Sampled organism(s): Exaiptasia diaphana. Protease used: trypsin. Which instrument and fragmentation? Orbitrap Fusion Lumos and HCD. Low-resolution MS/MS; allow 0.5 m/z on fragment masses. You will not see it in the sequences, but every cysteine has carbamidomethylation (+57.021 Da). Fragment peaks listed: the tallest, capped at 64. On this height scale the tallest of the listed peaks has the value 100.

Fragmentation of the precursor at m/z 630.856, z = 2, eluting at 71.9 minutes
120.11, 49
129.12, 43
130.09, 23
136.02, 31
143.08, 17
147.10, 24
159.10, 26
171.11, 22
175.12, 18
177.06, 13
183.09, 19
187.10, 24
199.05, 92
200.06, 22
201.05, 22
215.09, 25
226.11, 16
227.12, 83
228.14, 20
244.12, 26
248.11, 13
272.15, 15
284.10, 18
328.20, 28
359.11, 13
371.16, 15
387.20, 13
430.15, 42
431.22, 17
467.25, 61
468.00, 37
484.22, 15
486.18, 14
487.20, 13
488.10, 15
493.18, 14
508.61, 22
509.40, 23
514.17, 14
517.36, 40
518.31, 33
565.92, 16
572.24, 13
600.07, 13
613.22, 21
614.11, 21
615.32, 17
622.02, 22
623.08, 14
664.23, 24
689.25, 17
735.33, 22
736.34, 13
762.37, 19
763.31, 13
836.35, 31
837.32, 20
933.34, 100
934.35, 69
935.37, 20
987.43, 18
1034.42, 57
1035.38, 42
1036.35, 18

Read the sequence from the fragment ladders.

The precursor, m/z 630.856 with charge state 2+, has neutral mass 1259.697 Da.

y ions, from the C-terminus, starting at water plus a proton (19.018):
y1 147.10: +128.08 = K/Q
y3 430.15: +283.05 = possibly P + W
y5 664.23: +234.08 = possibly A + Y, or F + S, or H + P, or M(+15.99) + S
y6 735.33: +71.10 = A
y7 836.35: +101.02 = T
y8 933.34: +96.99 = P
y9 1034.42: +101.08 = T
From the final y ion to the whole peptide (MH+): 226.28 = possibly E + P, or L/I + L/I

Beginning at a proton (1.007), read the b ions from the N-terminus:
b2 227.12: +226.11 = possibly E + P, or L/I + L/I
b3 328.20: +101.08 = T

From these steps alone: [226.11 Da]TPTA[234.08 Da][283.05 Da](K/Q).

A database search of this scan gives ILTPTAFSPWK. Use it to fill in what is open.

IL weighs 226.168, for the gap of 226.11.
FS weighs 234.100, for the gap of 234.08.
PW weighs 283.132, for the gap of 283.05.
Whole peptide: calculated 1259.691 Da, measured 1259.697.

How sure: confident, 99%
Peak annotations:
120.11 immonium F
129.12 y1-H2O
147.10 y1
159.10 immonium W
199.05 a2
227.12 b2
328.20 b3
430.15 y3
431.22 y3 isotope
467.25 y8++
622.02 precursor-H2O++
664.23 y5
735.33 y6
736.34 y6 isotope
836.35 y7
837.32 y7 isotope
933.34 y8
934.35 y8 isotope
1034.42 y9
1035.38 y9 isotope